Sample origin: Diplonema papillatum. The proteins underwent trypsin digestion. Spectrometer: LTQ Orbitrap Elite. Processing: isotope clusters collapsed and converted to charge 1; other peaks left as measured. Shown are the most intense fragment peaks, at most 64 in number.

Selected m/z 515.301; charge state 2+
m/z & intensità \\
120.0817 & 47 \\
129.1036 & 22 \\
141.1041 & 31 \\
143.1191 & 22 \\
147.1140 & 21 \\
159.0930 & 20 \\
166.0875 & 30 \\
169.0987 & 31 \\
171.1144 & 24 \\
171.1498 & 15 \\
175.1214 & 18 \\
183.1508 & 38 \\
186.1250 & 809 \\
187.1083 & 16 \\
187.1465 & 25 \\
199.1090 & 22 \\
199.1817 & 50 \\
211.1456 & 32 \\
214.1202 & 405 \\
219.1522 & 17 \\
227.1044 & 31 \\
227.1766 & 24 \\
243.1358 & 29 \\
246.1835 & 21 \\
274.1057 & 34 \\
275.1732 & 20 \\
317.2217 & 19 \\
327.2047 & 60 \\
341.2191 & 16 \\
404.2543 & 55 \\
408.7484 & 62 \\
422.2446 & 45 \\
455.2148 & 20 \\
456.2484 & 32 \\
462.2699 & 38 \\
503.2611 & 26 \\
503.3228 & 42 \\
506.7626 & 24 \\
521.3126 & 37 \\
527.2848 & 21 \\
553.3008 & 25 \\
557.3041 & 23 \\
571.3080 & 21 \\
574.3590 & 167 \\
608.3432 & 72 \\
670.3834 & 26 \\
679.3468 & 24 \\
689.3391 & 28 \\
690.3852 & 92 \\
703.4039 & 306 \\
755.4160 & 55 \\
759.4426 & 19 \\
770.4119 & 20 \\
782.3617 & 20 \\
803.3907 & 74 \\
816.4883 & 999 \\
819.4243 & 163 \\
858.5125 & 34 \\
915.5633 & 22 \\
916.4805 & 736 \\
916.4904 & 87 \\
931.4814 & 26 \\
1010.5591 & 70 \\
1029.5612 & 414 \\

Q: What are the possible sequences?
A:
1. (+57.02)-GVLEAVSAVK, 85%

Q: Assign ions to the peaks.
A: y1 (147.1140), y2 (246.1835), y3 (317.2217), y4 (404.2543), y5 (503.3228), y6 (574.3590), y7 (703.4039), y8 (816.4883), y8(2+) (408.7484), y9 (915.5633), b2 (214.1202), b3 (327.2047), b4 (456.2484), b5 (527.2848), y1-18 (129.1036), b6-18 (608.3432), a2 (186.1250), internal AV-28 (143.1191), internal VS-18 (169.0987), internal AV (171.1144), internal VS (187.1083), internal LE (243.1358)

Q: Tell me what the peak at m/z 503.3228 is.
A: The identity of the m/z 503.3228 peak is y5: the last 5 residues (VSAVK), charge 1+.

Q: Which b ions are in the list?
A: b2, b3, b4 and b5.

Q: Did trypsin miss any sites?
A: No missed sites.